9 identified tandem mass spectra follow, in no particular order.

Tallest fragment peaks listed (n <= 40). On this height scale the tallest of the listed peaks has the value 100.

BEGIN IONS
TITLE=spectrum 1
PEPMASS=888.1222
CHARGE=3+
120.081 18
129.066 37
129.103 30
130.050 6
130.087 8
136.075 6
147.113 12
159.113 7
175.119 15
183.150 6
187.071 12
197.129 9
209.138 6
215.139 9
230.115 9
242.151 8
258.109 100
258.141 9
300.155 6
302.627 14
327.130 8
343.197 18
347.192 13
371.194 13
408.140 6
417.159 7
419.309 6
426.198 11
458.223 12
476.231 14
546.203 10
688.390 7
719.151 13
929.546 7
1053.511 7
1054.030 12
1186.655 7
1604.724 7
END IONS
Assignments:
147.113	y1 +K
347.192	y3 +AE
476.231	y4 +E
688.390	y6 +LV
929.546	y8 +LQ
1186.655	y10 +EK
129.066	b2 +AG
258.109	b3 +E
371.194	b4 +I
458.223	b5 +S
129.103	y1-H2O
130.087	y1-NH3
258.141	y2-H2O
230.115	a3
343.197	a4
187.071	int(GE)
242.151	int(LQ)
300.155	int(GEI)
417.159	int(SAEE)
120.081	imm. F
First choice: AGEISVSAEEEFNIEKLQLVEAEK (90%)
PTMs: none

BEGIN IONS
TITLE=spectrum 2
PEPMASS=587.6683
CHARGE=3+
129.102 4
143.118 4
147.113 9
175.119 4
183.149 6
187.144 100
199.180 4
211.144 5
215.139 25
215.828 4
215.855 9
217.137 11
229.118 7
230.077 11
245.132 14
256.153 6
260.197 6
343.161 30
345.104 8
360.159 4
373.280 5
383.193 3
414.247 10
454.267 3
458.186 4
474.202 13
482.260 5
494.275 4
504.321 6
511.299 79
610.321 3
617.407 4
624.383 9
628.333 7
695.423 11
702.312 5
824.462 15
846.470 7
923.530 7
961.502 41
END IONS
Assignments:
175.119	y1 +R
414.247	y4 +PAA
511.299	y5 +P
256.153	y5²⁺
624.383	y6 +L
695.423	y7 +A
824.462	y8 +E
923.530	y9 +V
628.333	b6
494.275	y5-NH3
383.193	b4-H2O
482.260	b5-H2O
610.321	b6-H2O
215.139	a2
First choice: ELTGVQPLVEALPPAAR (99%)
PTMs: none

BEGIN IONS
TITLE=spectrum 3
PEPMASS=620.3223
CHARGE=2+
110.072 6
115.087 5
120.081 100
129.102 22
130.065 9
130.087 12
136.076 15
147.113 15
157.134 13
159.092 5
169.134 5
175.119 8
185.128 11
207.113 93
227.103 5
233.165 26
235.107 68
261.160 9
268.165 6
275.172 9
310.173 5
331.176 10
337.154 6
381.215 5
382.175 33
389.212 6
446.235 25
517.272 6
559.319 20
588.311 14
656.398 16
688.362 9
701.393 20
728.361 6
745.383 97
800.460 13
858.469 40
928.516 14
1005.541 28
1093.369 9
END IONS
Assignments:
147.113	y1 +K
275.172	y3 +GA
389.212	y4 +N
446.235	y5 +G
559.319	y6 +I
688.362	y7 +E
745.383	y8 +G
858.469	y9 +L
1005.541	y10 +F
235.107	b2 +SF
382.175	b3 +F
129.102	y1-H2O
130.087	y1-NH3
728.361	y8-NH3
207.113	a2
233.165	int(FL-CO)
261.160	int(FL)
120.081	imm. F
First choice: SFFLGEIGNGAK (99%)
PTMs: none

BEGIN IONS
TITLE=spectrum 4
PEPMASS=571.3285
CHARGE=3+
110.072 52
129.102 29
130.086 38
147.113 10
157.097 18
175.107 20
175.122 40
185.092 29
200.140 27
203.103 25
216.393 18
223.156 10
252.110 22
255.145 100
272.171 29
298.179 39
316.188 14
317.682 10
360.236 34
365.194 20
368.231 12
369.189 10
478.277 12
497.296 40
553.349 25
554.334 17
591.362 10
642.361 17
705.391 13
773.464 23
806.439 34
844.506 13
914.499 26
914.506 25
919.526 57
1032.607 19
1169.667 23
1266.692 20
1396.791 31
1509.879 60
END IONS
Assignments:
175.122	y1 +R
360.236	y3 +GK
497.296	y4 +H
317.682	y5²⁺ +H
705.391	y6 +A
806.439	y7 +T
919.526	y8 +L
1032.607	y9 +I
1169.667	y10 +H
642.361	y11²⁺ +N
1396.791	y12 +L
1509.879	y13 +L
203.103	b2 +TT
316.188	b3 +L
1266.692	y11-NH3
185.092	b2-H2O
298.179	b3-H2O
175.107	a2
252.110	int(NH)
365.194	int(LNH)
478.277	int(LLNH)
110.072	imm. H
First choice: TTLLNHILTAHHGKR (99%)
PTMs: none

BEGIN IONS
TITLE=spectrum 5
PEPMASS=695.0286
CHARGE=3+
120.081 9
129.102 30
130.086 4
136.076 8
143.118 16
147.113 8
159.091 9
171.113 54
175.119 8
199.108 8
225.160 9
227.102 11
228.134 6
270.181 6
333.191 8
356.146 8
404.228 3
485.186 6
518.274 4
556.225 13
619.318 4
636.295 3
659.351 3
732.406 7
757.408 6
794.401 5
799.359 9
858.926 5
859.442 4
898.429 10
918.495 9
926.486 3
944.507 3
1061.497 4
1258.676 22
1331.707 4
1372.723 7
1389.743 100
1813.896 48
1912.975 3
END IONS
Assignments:
147.113	y1 +K
333.191	y2 +W
404.228	y3 +A
518.274	y4 +N
619.318	y5 +T
732.406	y6 +L
918.495	y8 +SV
1258.676	y11 +PDK
794.401	y14²⁺ +EEA
858.926	y15²⁺ +E
1813.896	y16 +P
1912.975	y17 +V
171.113	b2 +VA
270.181	b3 +V
129.102	y1-H2O
130.086	y1-NH3
143.118	a2
199.108	int(PE-CO)
227.102	int(PE)
356.146	int(PEE)
485.186	int(PEEE)
556.225	int(PEEEA)
159.091	imm. W
First choice: VAVPEEEAPDKSVLTNAWK (99%)
PTMs: none

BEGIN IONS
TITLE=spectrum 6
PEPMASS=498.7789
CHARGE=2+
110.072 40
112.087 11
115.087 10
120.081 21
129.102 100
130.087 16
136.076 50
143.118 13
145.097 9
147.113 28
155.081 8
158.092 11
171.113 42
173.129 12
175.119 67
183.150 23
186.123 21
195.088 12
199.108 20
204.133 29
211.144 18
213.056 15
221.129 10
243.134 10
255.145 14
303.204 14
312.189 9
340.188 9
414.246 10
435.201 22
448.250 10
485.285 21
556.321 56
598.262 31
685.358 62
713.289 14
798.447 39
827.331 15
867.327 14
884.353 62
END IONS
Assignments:
175.119	y1 +R
414.246	y4 +AAP
485.285	y5 +A
556.321	y6 +A
685.358	y7 +E
798.447	y8 +L
448.250	y9²⁺ +P
199.108	b2 +TP
312.189	b3 +L
158.092	y1-NH3
255.145	y2-NH3
171.113	a2
340.188	int(PLE)
112.087	imm. R-NH3
First choice: TPLEAAAAPR (99%)
PTMs: none

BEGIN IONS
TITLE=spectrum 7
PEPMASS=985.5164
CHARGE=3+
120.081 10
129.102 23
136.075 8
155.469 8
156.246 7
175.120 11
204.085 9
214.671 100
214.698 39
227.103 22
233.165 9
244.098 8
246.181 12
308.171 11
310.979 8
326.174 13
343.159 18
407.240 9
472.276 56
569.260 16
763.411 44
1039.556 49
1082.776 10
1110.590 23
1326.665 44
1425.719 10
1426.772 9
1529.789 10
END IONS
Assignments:
246.181	y2 +VK
472.276	y4 +PE
1039.556	y9
1110.590	y10 +A
1326.665	y12 +SE
1425.719	y13 +V
308.171	b3 +AHV
407.240	b4 +V
763.411	b7 +VQE
1529.789	b14
129.102	y1-H2O
227.103	int(EP)
343.159	int(VQD)
First choice: AHVVVQEPEVQDVVVSEAPEVLEPEVK (90%)
PTMs: none

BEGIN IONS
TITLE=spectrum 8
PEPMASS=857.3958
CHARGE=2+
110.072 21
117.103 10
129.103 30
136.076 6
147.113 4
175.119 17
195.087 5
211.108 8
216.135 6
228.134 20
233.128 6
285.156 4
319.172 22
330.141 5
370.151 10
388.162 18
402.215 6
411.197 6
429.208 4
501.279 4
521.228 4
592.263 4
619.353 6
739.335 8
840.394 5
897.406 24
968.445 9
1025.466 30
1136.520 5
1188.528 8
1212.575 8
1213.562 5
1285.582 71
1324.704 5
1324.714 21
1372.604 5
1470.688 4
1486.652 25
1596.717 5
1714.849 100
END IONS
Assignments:
175.119	y1 +R
319.172	y3 +GS
521.228	y5 +SD
592.263	y6 +A
739.335	y7 +F
840.394	y8 +T
897.406	y9 +G
968.445	y10 +A
1025.466	y11 +G
1188.528	y12 +Y
1285.582	y13 +P
1372.604	y14 +S
1486.652	y16 +GG
228.134	b2 +VQ
285.156	b3 +G
429.208	b5 +GS
1596.717	y17-H2O
211.108	b2-NH3
411.197	b5-H2O
330.141	int(QGGS)
136.076	imm. Y
First choice: VQGGSPYGAGTFASDGSR (99%)
PTMs: none

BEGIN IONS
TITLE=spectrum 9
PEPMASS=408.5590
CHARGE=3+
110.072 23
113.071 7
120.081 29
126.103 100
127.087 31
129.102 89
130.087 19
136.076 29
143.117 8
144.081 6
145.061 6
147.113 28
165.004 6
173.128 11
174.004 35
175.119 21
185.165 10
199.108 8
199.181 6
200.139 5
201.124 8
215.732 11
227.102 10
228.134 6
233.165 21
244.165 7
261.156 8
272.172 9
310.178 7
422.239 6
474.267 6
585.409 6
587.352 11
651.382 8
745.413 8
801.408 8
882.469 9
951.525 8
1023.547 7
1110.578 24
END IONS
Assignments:
147.113	y1 +K
310.178	y2 +Y
651.382	y5 +KNV
1023.547	y9
1110.578	y10 +S
201.124	b2 +IS
129.102	y1-H2O
130.087	y1-NH3
173.128	a2
136.076	imm. Y
First choice: ISGDSLKNVYK (99%)
PTMs: none

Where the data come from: The origin of the sample is Brachypodium distachyon. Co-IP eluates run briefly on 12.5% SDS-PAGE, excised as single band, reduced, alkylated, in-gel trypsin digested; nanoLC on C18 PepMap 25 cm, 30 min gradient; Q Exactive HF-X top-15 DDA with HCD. Digestion enzyme: trypsin. Processing: isotope clusters collapsed and converted to charge 1; other peaks left as measured.